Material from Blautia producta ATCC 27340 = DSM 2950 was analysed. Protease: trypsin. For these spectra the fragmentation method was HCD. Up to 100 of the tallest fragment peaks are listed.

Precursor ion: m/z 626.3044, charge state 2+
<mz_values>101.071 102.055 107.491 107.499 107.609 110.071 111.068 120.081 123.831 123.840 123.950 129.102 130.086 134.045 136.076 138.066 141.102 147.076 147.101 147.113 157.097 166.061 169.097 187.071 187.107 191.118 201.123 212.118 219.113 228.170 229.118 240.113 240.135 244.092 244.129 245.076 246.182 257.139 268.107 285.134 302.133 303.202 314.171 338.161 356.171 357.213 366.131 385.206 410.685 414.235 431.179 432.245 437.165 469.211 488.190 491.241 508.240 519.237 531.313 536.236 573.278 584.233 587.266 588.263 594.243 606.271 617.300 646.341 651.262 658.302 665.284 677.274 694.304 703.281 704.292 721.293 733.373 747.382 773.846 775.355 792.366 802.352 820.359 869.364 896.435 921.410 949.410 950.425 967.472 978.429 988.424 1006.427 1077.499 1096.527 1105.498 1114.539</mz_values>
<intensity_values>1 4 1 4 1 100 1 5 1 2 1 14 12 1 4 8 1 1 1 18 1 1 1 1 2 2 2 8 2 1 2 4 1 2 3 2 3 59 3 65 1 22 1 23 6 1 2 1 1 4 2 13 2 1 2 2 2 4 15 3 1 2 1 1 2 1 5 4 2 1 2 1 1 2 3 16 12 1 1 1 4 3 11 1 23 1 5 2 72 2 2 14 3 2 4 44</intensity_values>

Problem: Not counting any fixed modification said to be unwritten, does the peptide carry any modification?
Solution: No reportable modification.

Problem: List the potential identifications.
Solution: HFAYSDVEGVK (confidence 0.99)

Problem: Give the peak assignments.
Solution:
m/z 102.055: imm E
m/z 110.071: imm H
m/z 120.081: imm F
m/z 129.102: y1-H2O
m/z 130.086: y1-NH3
m/z 136.076: imm Y
m/z 147.113: y1
m/z 157.097: internal GV
m/z 187.071: internal EG
m/z 191.118: internal FA-CO
m/z 201.123: internal VE-CO
m/z 219.113: internal FA
m/z 228.170: y2-H2O
m/z 229.118: internal VE
m/z 246.182: y2
m/z 257.139: a2
m/z 285.134: b2
m/z 302.133: internal SDV
m/z 303.202: y3
m/z 338.161: b3-H2O
m/z 356.171: b3
m/z 366.131: internal YSD
m/z 385.206: internal VEGV
m/z 410.685: b7²⁺
m/z 414.235: y4-H2O
m/z 431.179: internal SDVE
m/z 432.245: y4
m/z 437.165: internal AYSD
m/z 469.211: internal FAYS
m/z 491.241: a4
m/z 519.237: b4
m/z 531.313: y5
m/z 606.271: b5
m/z 617.300: p-H2O²⁺
m/z 646.341: y6
m/z 703.281: b6-H2O
m/z 721.293: b6
m/z 733.373: y7
m/z 792.366: a7
m/z 802.352: b7-H2O
m/z 820.359: b7
m/z 896.435: y8
m/z 921.410: a8
m/z 949.410: b8
m/z 967.472: y9
m/z 978.429: a9
m/z 988.424: b9-H2O
m/z 1006.427: b9
m/z 1077.499: a10
m/z 1096.527: y10-H2O
m/z 1105.498: b10
m/z 1114.539: y10

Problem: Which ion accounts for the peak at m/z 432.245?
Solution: The peak at m/z 432.245 comes from y4, that is, the last 4 residues (EGVK), charge 1+.

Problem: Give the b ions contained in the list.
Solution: b2, b3, b4, b5, b6, b7, b8, b9 and b10.

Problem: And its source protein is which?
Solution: Toxin PIN (GXM18_07810, A0ABX6J5M8), residues 63 to 73.